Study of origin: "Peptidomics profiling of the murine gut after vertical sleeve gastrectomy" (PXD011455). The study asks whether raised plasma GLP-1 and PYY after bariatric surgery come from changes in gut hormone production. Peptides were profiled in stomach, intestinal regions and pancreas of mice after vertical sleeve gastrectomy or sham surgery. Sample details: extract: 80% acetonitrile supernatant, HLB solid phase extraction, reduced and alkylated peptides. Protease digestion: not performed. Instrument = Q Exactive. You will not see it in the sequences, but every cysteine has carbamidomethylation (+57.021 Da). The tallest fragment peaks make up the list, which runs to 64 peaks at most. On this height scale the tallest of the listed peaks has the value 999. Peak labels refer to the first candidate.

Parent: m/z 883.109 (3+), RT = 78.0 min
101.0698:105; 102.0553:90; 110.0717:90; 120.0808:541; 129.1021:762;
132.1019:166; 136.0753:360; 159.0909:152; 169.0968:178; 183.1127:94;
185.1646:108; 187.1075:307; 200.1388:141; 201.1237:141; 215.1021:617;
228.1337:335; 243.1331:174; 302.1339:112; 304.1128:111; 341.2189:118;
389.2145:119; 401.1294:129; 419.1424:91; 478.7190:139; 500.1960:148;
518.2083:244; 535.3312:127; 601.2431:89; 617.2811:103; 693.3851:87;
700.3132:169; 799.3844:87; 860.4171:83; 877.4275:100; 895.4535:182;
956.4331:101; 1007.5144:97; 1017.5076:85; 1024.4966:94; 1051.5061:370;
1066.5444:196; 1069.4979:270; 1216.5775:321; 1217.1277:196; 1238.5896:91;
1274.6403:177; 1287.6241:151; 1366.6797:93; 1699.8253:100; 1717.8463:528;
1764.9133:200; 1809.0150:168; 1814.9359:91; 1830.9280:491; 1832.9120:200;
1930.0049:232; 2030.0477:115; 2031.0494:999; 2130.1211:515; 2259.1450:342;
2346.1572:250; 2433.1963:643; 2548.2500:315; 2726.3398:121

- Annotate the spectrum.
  {"y1": 132.1019, "y4": 535.3312, "y6": 693.3851, "y8": 895.4535, "y9": 1024.4966, "y11": 1238.5896, "y12": 1366.6797, "y15": 1717.8463, "y16": 1830.9280, "y17": 1930.0049, "y18": 2031.0494, "y19": 2130.1211, "y20": 2259.1450, "y21": 2346.1572, "y22": 2433.1963, "y22 2+": 1217.1277, "y23": 2548.2500, "y23 2+": 1274.6403, "b2": 215.1021, "b3": 302.1339, "b5": 518.2083, "b6": 617.2811, "y15-H2O": 1699.8253, "y18-NH3 2+": 1007.5144, "b5-H2O": 500.1960, "b7-H2O": 700.3132, "b8-H2O": 799.3844, "a2": 187.1075, "prec-NH3 3+": 877.4275, "internal VT-H2O": 183.1127, "internal AK": 200.1388, "internal VT": 201.1237, "internal SSE": 304.1128, "internal DSSE": 419.1424, "immonium Q": 101.0698, "immonium E": 102.0553, "immonium F": 120.0808}

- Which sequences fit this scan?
  VDSSEVTVIGFFKDVESDSAKQFL
Reliability: 99%

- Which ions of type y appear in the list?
  y1, y4, y6, y8, y9, y11, y12, y15, y16, y17, y18, y19, y20, y21, y22 and y23.

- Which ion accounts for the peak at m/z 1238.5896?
  The peak at m/z 1238.5896 comes from y11, that is, the last 11 residues (DVESDSAKQFL), charge 1+.